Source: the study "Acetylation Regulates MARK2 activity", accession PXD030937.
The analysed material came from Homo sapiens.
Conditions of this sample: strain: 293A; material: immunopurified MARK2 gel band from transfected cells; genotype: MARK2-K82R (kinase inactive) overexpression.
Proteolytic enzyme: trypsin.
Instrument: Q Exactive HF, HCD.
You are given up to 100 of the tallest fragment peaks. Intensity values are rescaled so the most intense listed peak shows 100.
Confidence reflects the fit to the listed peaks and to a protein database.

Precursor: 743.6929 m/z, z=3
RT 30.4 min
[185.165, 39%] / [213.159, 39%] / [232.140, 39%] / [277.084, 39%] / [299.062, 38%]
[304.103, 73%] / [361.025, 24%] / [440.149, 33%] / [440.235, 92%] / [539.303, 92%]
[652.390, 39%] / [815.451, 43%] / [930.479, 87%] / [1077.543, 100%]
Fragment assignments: 232.140 is y2, 440.235 is y4, 539.303 is y5, 652.390 is y6, 815.451 is y7, 930.479 is y8, 1077.543 is y9, 213.159 is b2, 185.165 is a2, 277.084 is int. M[Oxidation]E, 440.149 is int. M[Oxidation]EY
Candidate: LVM[Oxidation]EYASGGEVFDYLVAHGR
Reliability: 0.90
PTMs: oxidation on M3
Molecular formula: C100H149N25O31S
Mass error: -0.1 ppm
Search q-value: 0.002
Neutral mass: 2228.057 Da
Cleavage: one end was not made by the enzyme
Residues whose order the peaks leave open: L1-V2, M3-V11, A17-H18, G19-R20